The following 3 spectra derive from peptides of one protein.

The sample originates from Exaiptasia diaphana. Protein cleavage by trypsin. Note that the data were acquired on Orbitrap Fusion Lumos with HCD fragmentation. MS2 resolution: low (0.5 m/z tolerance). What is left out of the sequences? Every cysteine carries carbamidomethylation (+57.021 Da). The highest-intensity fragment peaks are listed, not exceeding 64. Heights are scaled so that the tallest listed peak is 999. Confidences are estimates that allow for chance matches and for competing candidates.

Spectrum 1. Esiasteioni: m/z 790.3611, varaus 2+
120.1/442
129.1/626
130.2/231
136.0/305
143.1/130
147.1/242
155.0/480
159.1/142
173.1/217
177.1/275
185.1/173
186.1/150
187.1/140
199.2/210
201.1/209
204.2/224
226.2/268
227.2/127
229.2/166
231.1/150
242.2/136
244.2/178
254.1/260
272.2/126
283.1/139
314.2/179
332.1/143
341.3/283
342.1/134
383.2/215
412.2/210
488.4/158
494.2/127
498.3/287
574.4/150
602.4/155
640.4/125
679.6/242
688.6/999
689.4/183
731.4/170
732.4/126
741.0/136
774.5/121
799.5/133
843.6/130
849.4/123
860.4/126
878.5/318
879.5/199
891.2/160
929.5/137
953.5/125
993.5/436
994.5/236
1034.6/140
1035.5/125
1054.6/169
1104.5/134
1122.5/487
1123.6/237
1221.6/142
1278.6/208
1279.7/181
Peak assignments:
120.1 immonium F
129.1 y1-H2O+
147.1 y1+
177.1 a2+
204.2 y2+
341.3 y3+ or b4-H2O+
488.4 y4+ or y8-H2O++
602.4 y5+
688.6 y12++
731.4 y6+
849.4 b8+
860.4 y7-H2O+
878.5 y7+
879.5 y7+ isotope
993.5 y8+
994.5 y8+ isotope
1122.5 y9+
1123.6 y9+ isotope
1221.6 y10+
1278.6 y11+
1279.7 y11+ isotope
Likeliest peptide: GFPGVEDFENFHGK (0.99)

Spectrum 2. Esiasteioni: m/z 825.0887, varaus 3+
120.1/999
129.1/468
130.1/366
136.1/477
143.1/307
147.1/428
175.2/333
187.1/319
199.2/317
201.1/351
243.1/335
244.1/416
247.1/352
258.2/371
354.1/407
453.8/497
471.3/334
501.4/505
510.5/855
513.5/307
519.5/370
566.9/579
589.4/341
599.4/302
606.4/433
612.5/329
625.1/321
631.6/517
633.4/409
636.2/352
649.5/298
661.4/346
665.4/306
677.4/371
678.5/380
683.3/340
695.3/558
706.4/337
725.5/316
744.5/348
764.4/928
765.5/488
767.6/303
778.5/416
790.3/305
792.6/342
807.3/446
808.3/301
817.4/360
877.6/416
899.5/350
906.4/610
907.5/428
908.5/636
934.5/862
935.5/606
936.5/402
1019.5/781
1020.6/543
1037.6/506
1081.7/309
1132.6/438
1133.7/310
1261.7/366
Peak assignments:
120.1 immonium F
129.1 y1-H2O+
147.1 y1+
566.9 b11++
606.4 y5+
631.6 b12++
677.4 y6+
764.4 y7+
765.5 y7+ isotope
877.6 y8+
906.4 b9+
907.5 b9+ isotope
934.5 y9+
935.5 y9+ isotope
1019.5 b10+
1020.6 b10+ isotope
1081.7 y10+
1132.6 b11+
1133.7 b11+ isotope
1261.7 b12+
Likeliest peptide: VPQSGPPNELLEMFGISASCIVK (0.99)

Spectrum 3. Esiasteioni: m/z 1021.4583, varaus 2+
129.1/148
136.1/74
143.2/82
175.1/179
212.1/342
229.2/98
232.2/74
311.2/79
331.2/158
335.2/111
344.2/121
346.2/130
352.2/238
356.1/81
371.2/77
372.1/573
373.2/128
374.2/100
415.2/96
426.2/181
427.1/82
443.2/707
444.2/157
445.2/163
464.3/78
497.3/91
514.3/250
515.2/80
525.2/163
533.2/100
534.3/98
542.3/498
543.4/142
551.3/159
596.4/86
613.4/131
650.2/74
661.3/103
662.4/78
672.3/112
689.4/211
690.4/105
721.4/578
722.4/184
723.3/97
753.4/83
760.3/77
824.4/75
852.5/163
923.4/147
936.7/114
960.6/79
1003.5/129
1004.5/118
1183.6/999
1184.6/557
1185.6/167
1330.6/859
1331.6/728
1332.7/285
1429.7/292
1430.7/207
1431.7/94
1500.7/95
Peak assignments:
136.1 immonium Y
143.2 a2+
175.1 y1+
464.3 y3+
514.3 a5+
525.2 b5-NH3+
533.2 y4-H2O+
542.3 b5+
543.4 b5+ isotope
551.3 y4+
596.4 b6-NH3+
613.4 b6+
650.2 y5+
721.4 y6+
722.4 y6+ isotope
923.4 y8+
936.7 y16++
1003.5 y9-NH3+
1183.6 y10+
1184.6 y10+ isotope
1330.6 y11+
1331.6 y11+ isotope
1429.7 y12+
1430.7 y12+ isotope
1500.7 y13+
Likeliest peptide: AVPNCAVFYPSDAVSCER (0.99)

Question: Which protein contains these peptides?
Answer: transketolase (A0A913XI36).

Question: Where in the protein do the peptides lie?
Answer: GFPGVEDFENFHGK (251-264), AVPNCAVFYPSDAVSCER (443-460), VPQSGPPNELLEMFGISASCIVK (596-618).

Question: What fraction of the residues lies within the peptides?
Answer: Together they cover 55 out of 625 residues (9%).